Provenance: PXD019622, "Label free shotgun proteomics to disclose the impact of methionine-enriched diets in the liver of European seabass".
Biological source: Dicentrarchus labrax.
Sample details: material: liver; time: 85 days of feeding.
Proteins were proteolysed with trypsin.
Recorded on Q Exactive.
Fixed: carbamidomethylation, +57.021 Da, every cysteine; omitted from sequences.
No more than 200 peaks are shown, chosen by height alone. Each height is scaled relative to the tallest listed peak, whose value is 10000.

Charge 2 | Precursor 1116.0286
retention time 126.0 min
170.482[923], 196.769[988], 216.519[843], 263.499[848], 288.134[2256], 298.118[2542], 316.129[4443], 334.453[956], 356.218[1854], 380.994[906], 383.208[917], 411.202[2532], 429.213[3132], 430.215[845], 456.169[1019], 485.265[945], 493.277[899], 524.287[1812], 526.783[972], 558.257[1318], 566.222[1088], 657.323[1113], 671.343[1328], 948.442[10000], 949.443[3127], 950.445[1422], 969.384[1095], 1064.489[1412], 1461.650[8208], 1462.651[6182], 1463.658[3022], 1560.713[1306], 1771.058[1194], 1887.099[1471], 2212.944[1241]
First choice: EWLIEVPETADPNEDQFAK (0.90)
Elemental formula: C100H147N23O35
Precursor mass error: -0.2 ppm
Intensity explained: 74%
Bonds covered: 6 of 18
Stretches of unproven order: E1-W2, I4-E5, P7-D11, P12-D15, Q16-K19
Fragment ions:
288.134 a2
298.118 b2-H2O
316.129 b2
356.218 int. LIE
411.202 b3-H2O
429.213 b3
430.215 b3+i
493.277 y4
524.287 b4-H2O
671.343 b5
948.442 y8
949.443 y8+i
950.445 y8+2i
1461.650 y13
1462.651 y13+i
1463.658 y13+2i
1560.713 y14